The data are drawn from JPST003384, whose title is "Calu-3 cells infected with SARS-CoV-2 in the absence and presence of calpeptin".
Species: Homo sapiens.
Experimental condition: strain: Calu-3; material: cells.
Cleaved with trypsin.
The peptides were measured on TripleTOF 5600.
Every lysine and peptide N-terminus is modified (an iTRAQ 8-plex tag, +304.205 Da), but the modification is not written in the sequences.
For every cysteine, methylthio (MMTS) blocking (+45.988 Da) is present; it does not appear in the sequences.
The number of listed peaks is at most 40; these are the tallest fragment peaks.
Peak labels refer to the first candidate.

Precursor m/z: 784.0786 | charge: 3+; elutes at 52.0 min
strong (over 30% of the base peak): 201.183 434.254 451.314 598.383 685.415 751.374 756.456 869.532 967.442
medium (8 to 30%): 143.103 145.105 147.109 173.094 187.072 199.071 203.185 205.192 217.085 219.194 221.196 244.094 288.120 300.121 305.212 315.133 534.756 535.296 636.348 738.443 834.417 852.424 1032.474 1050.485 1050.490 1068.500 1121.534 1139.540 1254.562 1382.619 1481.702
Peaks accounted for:
451.314 y1+ +K
598.383 y2+ +F
685.415 y3+ +S
756.456 y4+ +A
869.532 y5+ +I
434.254 b1+ +E
535.296 b2+ +T
636.348 b3+ +T
751.374 b4+ +D
852.424 b5+ +T
967.442 b6+ +D
1068.500 b7+ +T
1139.540 b8+ +A
1254.562 b9+ +D
1382.619 b10+ +Q
1481.702 b11+ +V
738.443 y4-H2O+
834.417 b5-H2O+
1050.490 b7-H2O+
1121.534 b8-H2O+
187.072 internal AD
244.094 internal DQ
288.120 internal DTA
305.212 whole tag
Suggested sequence: ETTDTDTADQVIASFK
Certainty: 0.99
Mods: only the fixed ones
Calculated monoisotopic mass: 2349.2161 Da
Error: -0.9 ppm
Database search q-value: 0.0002
Measured neutral mass: 2349.214 Da
Order not fixed by the main ion series: none